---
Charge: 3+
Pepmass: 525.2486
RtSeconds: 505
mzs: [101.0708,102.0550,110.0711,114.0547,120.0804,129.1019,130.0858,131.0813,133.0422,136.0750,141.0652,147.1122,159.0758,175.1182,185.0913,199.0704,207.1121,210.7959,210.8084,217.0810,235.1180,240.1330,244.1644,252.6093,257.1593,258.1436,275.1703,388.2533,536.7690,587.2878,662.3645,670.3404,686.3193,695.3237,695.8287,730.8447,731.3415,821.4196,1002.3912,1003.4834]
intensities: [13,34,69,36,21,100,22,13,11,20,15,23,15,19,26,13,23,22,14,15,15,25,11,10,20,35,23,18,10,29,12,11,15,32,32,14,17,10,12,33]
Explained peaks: 147.1122: y_1 +K, 275.1703: y_2 +Q, 388.2533: y_3 +I, 662.3645: y_5 +HH, 536.7690: y_9 2+, 587.2878: y_10 2+ +T, 695.3237: y_12 2+ +SE, 730.8447: y_13 2+ +A, 114.0547: b_1 +[Acetyl]-A, 185.0913: b_2 +A, 129.1019: y_1-H2O, 130.0858: y_1-NH3, 257.1593: y_2-H2O, 258.1436: y_2-NH3, 686.3193: y_12-H2O 2+, 101.0708: imm Q, 102.0550: imm E, 110.0711: imm H, 695.8287: y_12 2+ 13C, 731.3415: y_13 2+ 13C
Proposed peptide: [Acetyl]-AASETGDHTHHIQK
Chance of being right: 0.99
Chemical formula: C65H100N22O24; Calculated mass: 1572.7281 Da; Error: -2.6 ppm; Explained intensity: 64%; Protein: Adenosylhomocysteinase (LOC116289498, A0A6P8H9S9); Order not fixed by the main ion series: S3-E4, G6-T9

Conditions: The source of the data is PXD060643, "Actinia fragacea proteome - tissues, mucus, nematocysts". This one is from Actinia fragacea. Experimental condition: extract: SDT buffer protein extract, trypsin digest. Enzyme: trypsin. Instrument: Q Exactive HF (fragmentation by HCD).